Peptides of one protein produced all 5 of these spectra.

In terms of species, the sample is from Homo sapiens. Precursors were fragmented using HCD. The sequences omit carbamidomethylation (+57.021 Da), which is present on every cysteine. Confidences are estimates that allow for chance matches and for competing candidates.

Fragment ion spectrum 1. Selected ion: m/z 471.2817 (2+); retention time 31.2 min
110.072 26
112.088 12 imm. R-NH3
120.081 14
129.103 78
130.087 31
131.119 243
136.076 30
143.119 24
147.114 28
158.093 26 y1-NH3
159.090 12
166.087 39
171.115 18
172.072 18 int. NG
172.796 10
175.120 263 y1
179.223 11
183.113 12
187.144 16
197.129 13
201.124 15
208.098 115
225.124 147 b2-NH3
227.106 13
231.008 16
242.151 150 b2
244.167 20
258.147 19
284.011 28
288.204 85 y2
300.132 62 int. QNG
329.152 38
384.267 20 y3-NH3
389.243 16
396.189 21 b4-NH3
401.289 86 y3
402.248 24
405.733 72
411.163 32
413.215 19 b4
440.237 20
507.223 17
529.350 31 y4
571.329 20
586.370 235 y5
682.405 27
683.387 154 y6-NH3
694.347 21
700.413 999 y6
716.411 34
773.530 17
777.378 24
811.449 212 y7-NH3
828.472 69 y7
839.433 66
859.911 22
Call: LQNGQLLR [99%]

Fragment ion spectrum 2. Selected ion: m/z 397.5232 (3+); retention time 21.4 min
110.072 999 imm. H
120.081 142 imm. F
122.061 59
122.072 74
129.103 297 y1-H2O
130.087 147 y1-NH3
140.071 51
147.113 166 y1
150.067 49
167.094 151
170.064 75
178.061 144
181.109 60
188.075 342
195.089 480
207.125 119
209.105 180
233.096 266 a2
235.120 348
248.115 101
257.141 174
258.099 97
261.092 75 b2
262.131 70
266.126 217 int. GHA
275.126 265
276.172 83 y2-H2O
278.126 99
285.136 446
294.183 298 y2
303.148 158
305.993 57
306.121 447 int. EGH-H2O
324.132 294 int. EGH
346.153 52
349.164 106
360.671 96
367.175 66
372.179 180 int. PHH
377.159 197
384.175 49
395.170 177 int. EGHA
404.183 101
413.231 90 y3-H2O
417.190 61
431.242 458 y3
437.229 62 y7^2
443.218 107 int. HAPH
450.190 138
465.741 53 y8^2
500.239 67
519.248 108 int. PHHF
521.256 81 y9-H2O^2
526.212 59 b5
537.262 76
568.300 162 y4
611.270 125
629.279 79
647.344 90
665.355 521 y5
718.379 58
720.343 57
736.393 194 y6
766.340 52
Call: MEGHAPHHFK [99%]

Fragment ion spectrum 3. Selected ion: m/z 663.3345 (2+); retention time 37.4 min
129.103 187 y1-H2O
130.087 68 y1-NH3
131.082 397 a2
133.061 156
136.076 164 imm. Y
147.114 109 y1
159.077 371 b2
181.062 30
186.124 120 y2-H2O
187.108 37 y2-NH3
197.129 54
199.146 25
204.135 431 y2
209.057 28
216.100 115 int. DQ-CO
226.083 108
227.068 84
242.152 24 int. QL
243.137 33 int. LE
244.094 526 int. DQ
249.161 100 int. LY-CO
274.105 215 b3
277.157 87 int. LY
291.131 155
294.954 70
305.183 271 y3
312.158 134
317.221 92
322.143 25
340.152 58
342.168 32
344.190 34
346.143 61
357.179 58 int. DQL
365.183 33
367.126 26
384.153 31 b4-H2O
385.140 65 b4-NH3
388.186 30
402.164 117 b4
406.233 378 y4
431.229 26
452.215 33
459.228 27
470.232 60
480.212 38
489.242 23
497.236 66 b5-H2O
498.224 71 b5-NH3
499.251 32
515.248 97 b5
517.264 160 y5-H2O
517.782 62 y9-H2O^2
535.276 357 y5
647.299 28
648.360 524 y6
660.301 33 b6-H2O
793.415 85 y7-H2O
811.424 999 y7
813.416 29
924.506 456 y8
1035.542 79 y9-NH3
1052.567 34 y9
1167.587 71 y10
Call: SADQLYLETTGK [99%]

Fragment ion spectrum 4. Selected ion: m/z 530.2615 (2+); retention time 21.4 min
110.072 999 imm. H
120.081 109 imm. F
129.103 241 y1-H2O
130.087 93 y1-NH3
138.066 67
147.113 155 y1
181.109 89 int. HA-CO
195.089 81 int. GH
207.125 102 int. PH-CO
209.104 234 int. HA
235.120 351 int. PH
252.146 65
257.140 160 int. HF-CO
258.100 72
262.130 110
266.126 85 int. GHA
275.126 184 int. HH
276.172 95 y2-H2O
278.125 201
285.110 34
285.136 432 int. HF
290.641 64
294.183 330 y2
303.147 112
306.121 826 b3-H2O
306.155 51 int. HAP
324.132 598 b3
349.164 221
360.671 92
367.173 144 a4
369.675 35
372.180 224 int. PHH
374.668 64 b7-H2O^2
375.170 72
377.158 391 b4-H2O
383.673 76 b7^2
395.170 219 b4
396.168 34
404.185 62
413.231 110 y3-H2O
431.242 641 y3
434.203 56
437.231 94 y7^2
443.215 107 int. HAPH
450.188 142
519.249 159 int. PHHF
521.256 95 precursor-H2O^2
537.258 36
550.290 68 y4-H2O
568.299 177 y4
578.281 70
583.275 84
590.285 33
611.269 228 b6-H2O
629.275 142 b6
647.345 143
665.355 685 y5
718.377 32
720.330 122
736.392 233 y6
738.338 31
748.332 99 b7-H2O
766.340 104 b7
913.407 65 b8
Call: EGHAPHHFK [99%]

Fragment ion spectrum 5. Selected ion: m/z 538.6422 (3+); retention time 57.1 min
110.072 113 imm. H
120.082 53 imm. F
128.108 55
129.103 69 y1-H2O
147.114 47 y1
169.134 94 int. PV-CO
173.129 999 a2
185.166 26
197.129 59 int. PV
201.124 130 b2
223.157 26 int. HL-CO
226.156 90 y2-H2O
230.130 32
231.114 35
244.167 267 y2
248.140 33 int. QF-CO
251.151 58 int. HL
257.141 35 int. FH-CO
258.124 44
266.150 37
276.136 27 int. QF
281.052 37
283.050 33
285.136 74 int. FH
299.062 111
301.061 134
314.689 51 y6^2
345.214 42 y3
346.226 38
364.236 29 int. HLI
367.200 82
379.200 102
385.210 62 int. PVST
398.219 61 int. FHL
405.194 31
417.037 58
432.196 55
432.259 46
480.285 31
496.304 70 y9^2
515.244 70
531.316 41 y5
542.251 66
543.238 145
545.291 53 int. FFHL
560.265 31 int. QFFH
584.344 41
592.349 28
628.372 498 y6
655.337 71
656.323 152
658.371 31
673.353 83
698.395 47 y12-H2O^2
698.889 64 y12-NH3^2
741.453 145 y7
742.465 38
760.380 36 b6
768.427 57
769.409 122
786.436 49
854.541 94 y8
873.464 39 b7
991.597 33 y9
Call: SLQFFHLIPVSTPK [99%]

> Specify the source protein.
2-phosphoxylose phosphatase 1 (PXYLP1, Q8TE99).

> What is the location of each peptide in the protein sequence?
SLQFFHLIPVSTPK (23-36), MEGHAPHHFK (78-87), EGHAPHHFK (79-87), LQNGQLLR (174-181), SADQLYLETTGK (196-207).

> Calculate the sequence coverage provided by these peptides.
A total of 44 of 480 residues (9%).